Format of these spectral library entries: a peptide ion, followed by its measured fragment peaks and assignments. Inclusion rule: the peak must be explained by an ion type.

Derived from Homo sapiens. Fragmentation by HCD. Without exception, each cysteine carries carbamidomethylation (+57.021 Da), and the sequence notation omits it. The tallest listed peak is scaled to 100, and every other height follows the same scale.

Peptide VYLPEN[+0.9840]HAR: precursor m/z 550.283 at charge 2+
110.072;5 Imm-H
136.077;75 Imm-Y
175.120;27 y1
199.109;7 int(PE-28)
227.105;9 int(PE)
235.146;100 a2
263.141;69 b2
383.218;76 y3
498.245;34 y4
627.294;8 y5
724.341;62 y6
How sure: near certain